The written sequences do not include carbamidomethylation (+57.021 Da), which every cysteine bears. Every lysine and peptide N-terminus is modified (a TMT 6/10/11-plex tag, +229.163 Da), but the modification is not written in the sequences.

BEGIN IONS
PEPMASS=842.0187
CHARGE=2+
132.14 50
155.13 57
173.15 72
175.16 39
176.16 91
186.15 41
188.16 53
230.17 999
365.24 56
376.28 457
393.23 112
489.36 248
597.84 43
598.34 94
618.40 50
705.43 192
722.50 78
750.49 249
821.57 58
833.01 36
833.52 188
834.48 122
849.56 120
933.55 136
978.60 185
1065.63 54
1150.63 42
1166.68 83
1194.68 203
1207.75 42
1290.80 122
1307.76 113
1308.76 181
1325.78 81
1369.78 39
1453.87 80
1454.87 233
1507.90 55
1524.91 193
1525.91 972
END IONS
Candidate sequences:
1. YKVESEIK	0.99
Intensity explained: 62%
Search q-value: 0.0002
Observed mass: 1682.023 Da
Order taken from the database: none
Marked peaks: 230.17 cleaved tag, 365.24 a1+, 376.28 y1+, 393.23 b1+, 489.36 y2+, 597.84 b6++, 618.40 y3+, 705.43 y4+, 722.50 a2+, 750.49 b2+, 821.57 a3+, 833.01 prec-H2O++, 834.48 y5+, 849.56 b3+, 933.55 y6+, 978.60 b4+, 1065.63 b5+, 1166.68 a6+, 1194.68 b6+, 1290.80 y7+, 1307.76 b7+, 1308.76 b7+ isotope

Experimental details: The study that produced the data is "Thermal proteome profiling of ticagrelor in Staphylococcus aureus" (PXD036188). Organism(s): Staphylococcus aureus. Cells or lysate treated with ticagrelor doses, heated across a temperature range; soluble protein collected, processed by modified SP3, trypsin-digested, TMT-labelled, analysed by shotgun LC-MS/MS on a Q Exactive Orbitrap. Experimental condition: tmt mix: ticagrelor doses and temperatures (2D thermal proteome profiling). Enzyme: trypsin. Instrument of acquisition: Q Exactive.